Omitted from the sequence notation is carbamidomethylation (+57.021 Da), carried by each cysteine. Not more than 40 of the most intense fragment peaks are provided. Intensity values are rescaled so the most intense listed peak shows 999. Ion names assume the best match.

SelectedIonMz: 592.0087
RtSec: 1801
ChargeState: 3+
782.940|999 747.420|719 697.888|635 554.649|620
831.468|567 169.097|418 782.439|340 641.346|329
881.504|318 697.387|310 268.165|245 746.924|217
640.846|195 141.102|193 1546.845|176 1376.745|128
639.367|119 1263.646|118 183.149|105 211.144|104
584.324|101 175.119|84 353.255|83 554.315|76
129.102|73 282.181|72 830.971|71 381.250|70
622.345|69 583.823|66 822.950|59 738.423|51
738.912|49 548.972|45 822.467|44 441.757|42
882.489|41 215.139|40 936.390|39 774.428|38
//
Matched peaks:
ion	m/z
y1	175.12
y5	639.37
y7	881.50
y10 2+	583.82
y11 2+	640.85
y12 2+	697.39
y13 2+	746.92
y14 2+	782.44
y15 2+	830.97
y15 3+	554.32
b2	211.14
b3	282.18
b4	381.25
y5-NH3	622.35
y11-NH3	1263.65
y12-NH3	1376.75
y14-NH3	1546.85
a2	183.15
a4	353.26
internal-PAV	268.17
Interpretation: IPAVINGLDNKPPNRR
Assignment confidence: confident
PTMs: none
Elemental formula: C77H132N26O22
Calculated mass: 1773.0009 Da
Bonds covered: 9 of 15
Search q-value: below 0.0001
From protein: AMP-dependent synthetase/ligase domain-containing protein (SMACR_01764, A0A8S9A0U6)
Residues: 37-52
Protein's organism: Sordaria macrospora
Neutral mass: 1773.004 Da
Residues whose order the peaks leave open: G7-D9, N10-K11, P12-R15

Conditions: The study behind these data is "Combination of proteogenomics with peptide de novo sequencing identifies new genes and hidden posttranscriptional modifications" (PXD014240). Sample: Sordaria macrospora. Experimental condition: strain: R19027 (wild type); genotype: wild type; genome: PRJNA391581; material: mycelium; time: 7 days; medium: BMM liquid medium; method: trypsin digestion, pH 8. The protease used was trypsin.